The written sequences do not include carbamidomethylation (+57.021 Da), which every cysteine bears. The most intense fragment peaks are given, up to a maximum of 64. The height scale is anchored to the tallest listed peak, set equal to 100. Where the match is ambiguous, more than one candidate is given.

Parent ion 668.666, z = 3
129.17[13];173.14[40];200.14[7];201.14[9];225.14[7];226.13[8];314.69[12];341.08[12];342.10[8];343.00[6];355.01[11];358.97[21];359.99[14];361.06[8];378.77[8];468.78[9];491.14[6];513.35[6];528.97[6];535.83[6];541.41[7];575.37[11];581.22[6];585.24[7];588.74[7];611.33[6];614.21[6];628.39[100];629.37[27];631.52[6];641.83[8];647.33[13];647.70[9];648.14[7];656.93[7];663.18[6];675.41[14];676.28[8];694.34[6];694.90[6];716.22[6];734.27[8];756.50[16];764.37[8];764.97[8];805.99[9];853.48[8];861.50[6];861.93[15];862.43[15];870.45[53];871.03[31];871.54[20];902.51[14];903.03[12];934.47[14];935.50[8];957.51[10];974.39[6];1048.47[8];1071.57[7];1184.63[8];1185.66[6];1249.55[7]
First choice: SIEM[Oxidation]GREDLSNKPENIR (very high, 99%)
Mods: oxidation on M4
Molecular formula: C81H138N26O31S
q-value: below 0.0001
Protein: Elongation factor Ts (tsf, Q116Q3)
Location: 126-142
Species: Trichodesmium erythraeum
Measured neutral mass: 2002.976 Da
Stretches of unproven order: S1-I2, E3-M4, G5-D8, P13-R17
Explained peaks: 628.39 (y5) | 870.45 (y7) | 173.14 (a2) | 629.37 (y5 isotope) | 756.50 (y6) | 902.51 (y15++) | 934.47 (b8) | 314.69 (y5++) | 957.51 (y8) | 201.14 (b2) | 378.77 (y6++) | 764.37 (y13++) | 853.48 (y7-NH3) | 935.50 (b8 isotope) | 535.83 (y9++) | 513.35 (y4-H2O) | 611.33 (y5-NH3)

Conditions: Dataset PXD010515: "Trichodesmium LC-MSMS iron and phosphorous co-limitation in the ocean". The sample was sourced from Trichodesmium erythraeum IMS101. Recorded for this sample: strain: IMS101. The proteins underwent trypsin digestion. Spectra from Orbitrap Fusion. The fragment scans are low resolution (about ±0.5 m/z).